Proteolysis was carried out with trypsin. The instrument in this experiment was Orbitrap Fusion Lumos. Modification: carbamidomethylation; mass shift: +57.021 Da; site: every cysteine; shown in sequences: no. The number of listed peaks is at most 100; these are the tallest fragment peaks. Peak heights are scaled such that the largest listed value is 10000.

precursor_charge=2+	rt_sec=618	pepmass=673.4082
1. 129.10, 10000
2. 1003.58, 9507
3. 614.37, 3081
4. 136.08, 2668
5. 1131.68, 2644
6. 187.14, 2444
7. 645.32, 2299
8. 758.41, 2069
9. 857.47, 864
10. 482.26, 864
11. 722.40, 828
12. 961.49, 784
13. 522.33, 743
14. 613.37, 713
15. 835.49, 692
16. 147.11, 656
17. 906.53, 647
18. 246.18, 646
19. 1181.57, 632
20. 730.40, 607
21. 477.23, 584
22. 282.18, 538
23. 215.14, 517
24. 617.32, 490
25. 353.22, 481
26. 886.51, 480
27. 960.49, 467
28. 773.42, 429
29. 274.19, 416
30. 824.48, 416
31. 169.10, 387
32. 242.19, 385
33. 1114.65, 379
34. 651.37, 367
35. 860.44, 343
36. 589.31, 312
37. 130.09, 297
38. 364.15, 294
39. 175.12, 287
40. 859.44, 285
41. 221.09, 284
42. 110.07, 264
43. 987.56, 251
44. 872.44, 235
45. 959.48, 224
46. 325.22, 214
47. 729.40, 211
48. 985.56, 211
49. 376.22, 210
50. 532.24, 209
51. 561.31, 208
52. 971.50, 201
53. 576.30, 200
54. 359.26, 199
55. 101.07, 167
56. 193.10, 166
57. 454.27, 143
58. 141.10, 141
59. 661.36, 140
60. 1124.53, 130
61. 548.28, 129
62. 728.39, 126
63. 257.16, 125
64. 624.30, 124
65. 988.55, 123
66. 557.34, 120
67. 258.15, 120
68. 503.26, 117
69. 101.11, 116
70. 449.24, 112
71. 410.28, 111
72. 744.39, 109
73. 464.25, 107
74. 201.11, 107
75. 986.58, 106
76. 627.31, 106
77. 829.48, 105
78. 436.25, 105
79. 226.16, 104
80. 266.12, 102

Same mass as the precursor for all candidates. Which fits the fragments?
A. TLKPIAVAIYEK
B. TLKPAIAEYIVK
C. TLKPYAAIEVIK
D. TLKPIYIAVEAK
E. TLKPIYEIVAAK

TLKPAIAEYIVK, listed as B.

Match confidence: confident
Assigned peaks:
| m/z | ion |
|---|---|
| 101.11 | imm. K |
| 129.10 | y1-H2O |
| 130.09 | y1-NH3 |
| 136.08 | imm. Y |
| 141.10 | int. PA-CO |
| 147.11 | y1 |
| 169.10 | int. PA |
| 187.14 | a2 |
| 215.14 | b2 |
| 226.16 | int. KP |
| 242.19 | int. LK |
| 246.18 | y2 |
| 282.18 | int. PAI |
| 325.22 | b3-H2O |
| 353.22 | int. PAIA |
| 359.26 | y3 |
| 364.15 | int. AEY |
| 410.28 | int. LKPA |
| 477.23 | int. IAEY |
| 482.26 | int. PAIAE |
| 522.33 | y4 |
| 557.34 | y10-H2O^2+ |
| 614.37 | y11-NH3^2+ |
| 645.32 | int. PAIAEY |
| 651.37 | y5 |
| 722.40 | y6 |
| 824.48 | b8 |
| 835.49 | y7 |
| 906.53 | y8 |
| 1003.58 | y9 |
| 1114.65 | y10-NH3 |
| 1131.68 | y10 |